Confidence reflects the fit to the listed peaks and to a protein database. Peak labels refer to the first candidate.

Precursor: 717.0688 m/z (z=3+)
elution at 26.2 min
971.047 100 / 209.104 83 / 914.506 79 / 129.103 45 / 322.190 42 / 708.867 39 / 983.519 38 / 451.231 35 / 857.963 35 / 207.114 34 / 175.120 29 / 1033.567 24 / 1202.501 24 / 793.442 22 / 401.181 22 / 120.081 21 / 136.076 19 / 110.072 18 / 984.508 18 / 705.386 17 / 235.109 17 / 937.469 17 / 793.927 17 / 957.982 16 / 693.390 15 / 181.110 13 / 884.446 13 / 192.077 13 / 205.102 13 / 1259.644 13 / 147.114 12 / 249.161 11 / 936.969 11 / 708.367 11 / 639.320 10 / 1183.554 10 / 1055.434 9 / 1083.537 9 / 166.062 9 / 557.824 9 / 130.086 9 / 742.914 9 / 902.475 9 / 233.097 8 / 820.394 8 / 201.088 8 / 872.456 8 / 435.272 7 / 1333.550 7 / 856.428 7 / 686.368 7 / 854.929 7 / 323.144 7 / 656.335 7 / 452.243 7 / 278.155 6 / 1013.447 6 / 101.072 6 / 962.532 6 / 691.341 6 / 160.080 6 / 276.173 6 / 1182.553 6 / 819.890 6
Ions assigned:
* 101.072 = immonium Q
* 110.072 = immonium H
* 175.120 = y1
* 181.110 = a2
* 209.104 = b2
* 322.190 = b3
* 435.272 = b4
* 557.824 = y10++
* 686.368 = y12++
* 693.390 = y18+++
* 742.914 = y13++
* 793.442 = y14++
* 857.963 = y15++
* 914.506 = y16++
* 962.532 = y17-NH3++
* 971.047 = y17++
Candidate sequences:
* AHLLETLQEGETVQGIVRR	fairly confident, 90%
Modified residues: none; Molecular formula: C92H157N29O30; Mass error: +9.0 ppm; Matched intensity: 41%; Cleavages seen: 9 of 18; Protein match: 4-hydroxy-3-methylbut-2-enyl diphosphate reductase (ispH, A0A8S0WGN4); Position in protein: 489-507; Species: Acididesulfobacillus acetoxydans; Neutral mass: 2148.185 Da; Order not shown by the fragments: Q8-E9, G10-R18
Another precursor seems to contribute: REDGVVLVDFER (2+, m/z 717.37): b3 401.181, y3 451.231, b6 656.335, b9 983.519, y9 1033.567

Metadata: Species: Acididesulfobacillus acetoxydans. Conditions of this sample: strain: DSM 29876; material: cells; medium: anoxic basal medium with glycerol and yeast extract; time: mid-exponential phase; treatment: nitrate as electron acceptor (20 mM nitrate). Digested with trypsin. Recorded with HCD fragmentation (instrument: Orbitrap Exploris 480).